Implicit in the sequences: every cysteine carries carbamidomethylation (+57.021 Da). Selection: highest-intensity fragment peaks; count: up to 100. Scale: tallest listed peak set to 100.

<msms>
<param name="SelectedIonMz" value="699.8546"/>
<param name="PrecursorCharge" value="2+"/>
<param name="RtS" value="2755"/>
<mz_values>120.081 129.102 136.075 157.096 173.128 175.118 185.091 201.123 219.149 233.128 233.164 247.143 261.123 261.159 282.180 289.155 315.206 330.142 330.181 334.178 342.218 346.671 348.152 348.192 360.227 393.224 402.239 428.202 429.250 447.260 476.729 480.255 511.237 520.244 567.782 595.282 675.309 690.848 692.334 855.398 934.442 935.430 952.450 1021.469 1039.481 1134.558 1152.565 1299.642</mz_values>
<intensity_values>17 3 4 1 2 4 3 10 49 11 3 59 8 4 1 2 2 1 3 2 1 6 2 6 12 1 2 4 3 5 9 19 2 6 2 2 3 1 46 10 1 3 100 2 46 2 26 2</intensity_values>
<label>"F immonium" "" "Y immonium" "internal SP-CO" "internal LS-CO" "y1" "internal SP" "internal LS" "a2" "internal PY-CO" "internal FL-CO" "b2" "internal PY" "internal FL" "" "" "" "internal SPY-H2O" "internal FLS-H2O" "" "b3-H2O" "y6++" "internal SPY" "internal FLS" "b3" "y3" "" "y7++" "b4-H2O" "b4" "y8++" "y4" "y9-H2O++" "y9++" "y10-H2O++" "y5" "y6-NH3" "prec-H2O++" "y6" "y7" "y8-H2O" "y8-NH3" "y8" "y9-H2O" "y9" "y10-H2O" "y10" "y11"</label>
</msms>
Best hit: VFLSPYPDSAFR
Posterior probability: 0.99
Elemental formula: C67H95N15O18
Precursor error: -2.4 ppm
Matched intensity: 98%
Bonds covered: 10 of 11

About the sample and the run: Experimental condition: run type: standard. Fragmentation type: HCD. Sample: chemically synthesised peptides.